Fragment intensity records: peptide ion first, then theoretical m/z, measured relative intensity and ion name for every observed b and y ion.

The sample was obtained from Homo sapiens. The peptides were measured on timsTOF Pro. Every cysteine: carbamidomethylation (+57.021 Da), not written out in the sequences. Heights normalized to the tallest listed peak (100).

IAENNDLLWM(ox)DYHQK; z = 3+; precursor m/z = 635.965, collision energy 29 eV
275.171(74%) = y2
412.230(35%) = y3
512.221(55%) = y7^2
568.763(39%) = y8^2
575.294(52%) = y4
625.305(76%) = y9^2
657.284(21%) = b6
690.321(100%) = y5
739.840(65%) = y11^2
770.368(53%) = b7
796.862(68%) = y12^2
837.356(5%) = y6
861.383(37%) = y13^2
880.391(52%) = b14^2
883.452(23%) = b8
896.902(67%) = y14^2
1023.435(67%) = y7
1136.519(36%) = y8
1249.603(36%) = y9
1364.630(9%) = y10

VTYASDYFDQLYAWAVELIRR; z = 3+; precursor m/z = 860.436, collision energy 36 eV
201.123(90%) = b2
364.187(71%) = b3
435.224(95%) = b4
522.256(81%) = b5
637.283(76%) = b6
695.404(79%) = y11^2
759.433(51%) = y12^2
816.946(100%) = y13^2
890.481(44%) = y14^2
972.012(8%) = y15^2
1029.526(54%) = y16^2
1073.042(68%) = y17^2
1108.560(64%) = y18^2
1190.092(78%) = y19^2

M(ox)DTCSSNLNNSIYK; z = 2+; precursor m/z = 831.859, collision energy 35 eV
310.176(81%) = y2
364.117(90%) = b3
423.260(75%) = y3
524.148(90%) = b4
698.212(42%) = b6
738.378(100%) = y6
812.255(12%) = b7
851.462(55%) = y7
1052.537(48%) = y9
1139.569(65%) = y10
1299.600(58%) = y11